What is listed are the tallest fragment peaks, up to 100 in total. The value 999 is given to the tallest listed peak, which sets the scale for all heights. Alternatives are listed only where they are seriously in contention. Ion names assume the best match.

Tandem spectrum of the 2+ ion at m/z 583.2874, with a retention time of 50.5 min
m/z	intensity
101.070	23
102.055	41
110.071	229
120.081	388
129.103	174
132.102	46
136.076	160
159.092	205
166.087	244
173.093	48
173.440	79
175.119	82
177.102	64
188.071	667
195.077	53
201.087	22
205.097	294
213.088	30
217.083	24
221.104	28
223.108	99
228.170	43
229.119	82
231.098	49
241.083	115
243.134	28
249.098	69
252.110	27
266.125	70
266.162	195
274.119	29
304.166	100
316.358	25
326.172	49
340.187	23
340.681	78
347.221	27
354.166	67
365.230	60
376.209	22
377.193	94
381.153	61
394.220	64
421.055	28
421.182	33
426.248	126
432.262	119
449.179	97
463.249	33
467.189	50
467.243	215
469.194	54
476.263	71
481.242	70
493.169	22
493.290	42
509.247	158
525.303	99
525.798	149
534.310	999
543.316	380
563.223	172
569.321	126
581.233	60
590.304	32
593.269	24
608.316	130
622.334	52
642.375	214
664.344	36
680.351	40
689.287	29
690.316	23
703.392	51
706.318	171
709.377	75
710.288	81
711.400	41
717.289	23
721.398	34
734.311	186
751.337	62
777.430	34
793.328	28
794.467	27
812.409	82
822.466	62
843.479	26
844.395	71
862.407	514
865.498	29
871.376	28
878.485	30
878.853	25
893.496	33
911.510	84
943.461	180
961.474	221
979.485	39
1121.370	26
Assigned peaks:
m/z 205.097: y1 +W
m/z 304.166: y2 +V
m/z 432.262: y3 +K
m/z 569.321: y4 +H
m/z 812.409: y6 +DQ
m/z 463.249: y7 2+ +L
m/z 241.083: b2 +[-17.0265]-QE
m/z 354.166: b3 +L
m/z 469.194: b4 +D
m/z 734.311: b6 +QH
m/z 862.407: b7 +K
m/z 961.474: b8 +V
m/z 481.242: b8 2+
m/z 680.351: y5-NH3
m/z 340.681: y5-NH3 2+
m/z 717.289: b6-NH3
m/z 844.395: b7-H2O
m/z 943.461: b8-H2O
m/z 213.088: a2
m/z 326.172: a3
m/z 706.318: a6
m/z 365.230: int(HKV)
m/z 381.153: int(DQH)
m/z 394.220: int(QHK)
m/z 493.290: int(QHKV)
m/z 509.247: int(DQHK)
m/z 101.070: Imm-Q
m/z 102.055: Imm-E
m/z 110.071: Imm-H
m/z 159.092: Imm-W
Peptide matches: {"[-17.0265]-QELDQHKVW": "firm, 99%"}
Molecular formula: C53H76N14O16; Calculated mass: 1164.5564 Da; Mass error: +3.3 ppm; Explained intensity: 34%; Backbone bonds with an ion: 7 of 8; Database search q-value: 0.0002; Protein: Transcription factor E2F4 (E2F4, Q16254); Residues: 112-120; Taxon: Homo sapiens; Residues the ladder does not order: Q1-E2

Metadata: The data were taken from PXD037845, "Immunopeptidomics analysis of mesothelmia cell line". Organism: Homo sapiens. No protease was used to prepare these peptides. The peptides were measured on Orbitrap Fusion.